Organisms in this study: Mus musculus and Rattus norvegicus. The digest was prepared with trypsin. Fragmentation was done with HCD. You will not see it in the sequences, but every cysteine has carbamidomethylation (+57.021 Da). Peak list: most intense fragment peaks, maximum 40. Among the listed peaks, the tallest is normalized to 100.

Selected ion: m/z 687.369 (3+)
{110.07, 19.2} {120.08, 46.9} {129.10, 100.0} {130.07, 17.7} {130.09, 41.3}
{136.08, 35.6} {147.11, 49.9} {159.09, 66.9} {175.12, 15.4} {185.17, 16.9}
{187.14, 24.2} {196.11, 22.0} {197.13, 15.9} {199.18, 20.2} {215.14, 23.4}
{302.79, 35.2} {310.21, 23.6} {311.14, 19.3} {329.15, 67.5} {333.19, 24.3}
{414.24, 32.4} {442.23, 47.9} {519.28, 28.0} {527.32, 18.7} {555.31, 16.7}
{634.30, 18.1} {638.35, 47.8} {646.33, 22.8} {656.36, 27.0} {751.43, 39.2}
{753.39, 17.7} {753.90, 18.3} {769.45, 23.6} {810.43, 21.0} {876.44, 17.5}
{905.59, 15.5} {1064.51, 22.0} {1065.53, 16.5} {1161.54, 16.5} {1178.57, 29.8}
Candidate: (fo)-KGDILTLLNSTNKDWWK
Confidence: 90%
Also possible: none
PTMs: formylation on the N-terminus
Molecular formula: C94H146N24O28
Bonds covered: 12 of 16
Peak identities:
{110.07, 19.2} [n/a] {120.08, 46.9} [n/a] {129.10, 100.0} [a1] {130.07, 17.7} [n/a] {130.09, 41.3} [y1-NH3]
{136.08, 35.6} [n/a] {147.11, 49.9} [y1] {159.09, 66.9} [immonium W] {175.12, 15.4} [n/a] {185.17, 16.9} [n/a]
{187.14, 24.2} [internal LT-CO] {196.11, 22.0} [b2-H2O] {197.13, 15.9} [internal LT-H2O] {199.18, 20.2} [n/a] {215.14, 23.4} [internal LT]
{302.79, 35.2} [n/a] {310.21, 23.6} [n/a] {311.14, 19.3} [b3-H2O] {329.15, 67.5} [b3] {333.19, 24.3} [y2]
{414.24, 32.4} [a4] {442.23, 47.9} [b4] {519.28, 28.0} [y3] {527.32, 18.7} [a5] {555.31, 16.7} [b5]
{634.30, 18.1} [y4] {638.35, 47.8} [b6-H2O] {646.33, 22.8} [y10++] {656.36, 27.0} [b6] {751.43, 39.2} [b7-H2O]
{753.39, 17.7} [y12++] {753.90, 18.3} [y12++ 13C] {769.45, 23.6} [b7] {810.43, 21.0} [n/a] {876.44, 17.5} [y6]
{905.59, 15.5} [n/a] {1064.51, 22.0} [y8] {1065.53, 16.5} [n/a] {1161.54, 16.5} [y9-NH3] {1178.57, 29.8} [y9]